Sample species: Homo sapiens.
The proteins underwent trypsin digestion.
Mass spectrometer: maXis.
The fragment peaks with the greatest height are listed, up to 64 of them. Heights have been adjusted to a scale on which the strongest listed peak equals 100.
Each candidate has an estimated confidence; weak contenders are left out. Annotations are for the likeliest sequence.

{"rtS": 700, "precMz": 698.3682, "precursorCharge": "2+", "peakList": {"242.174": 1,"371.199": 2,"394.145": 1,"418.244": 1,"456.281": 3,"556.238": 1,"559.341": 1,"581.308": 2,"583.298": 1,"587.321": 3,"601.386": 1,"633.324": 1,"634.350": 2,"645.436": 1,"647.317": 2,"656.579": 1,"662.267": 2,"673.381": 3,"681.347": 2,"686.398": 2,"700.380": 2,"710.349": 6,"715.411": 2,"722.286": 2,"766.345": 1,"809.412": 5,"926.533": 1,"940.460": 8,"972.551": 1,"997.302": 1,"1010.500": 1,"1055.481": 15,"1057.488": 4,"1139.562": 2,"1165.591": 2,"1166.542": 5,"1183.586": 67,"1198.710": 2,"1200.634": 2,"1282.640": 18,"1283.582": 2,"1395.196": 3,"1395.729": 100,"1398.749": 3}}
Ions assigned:
- y3, 418.244
- y4, 581.308
- y5, 710.349
- y6, 809.412
- y7, 940.460
- y8, 1055.481
- y9, 1183.586
- y10, 1282.640
- b4, 456.281
- b5, 587.321
- b6, 686.398
- y9-NH3, 1166.542
- y9-H2O 2+, 583.298
- y10-NH3 2+, 633.324
- precursor, 1395.729
Putative peptide: LVKDMVEYKDR, confident, 99%
Formula: C61H102N16O19S | Monoisotopic mass: 1394.7228 Da | Bond coverage: 8 of 10 | Protein match: Afamin (AFM, P43652) | Protein positions: 66-76 | Protein's organism: Homo sapiens | Measured neutral mass: 1394.722 Da | Stretches of unproven order: K9-R11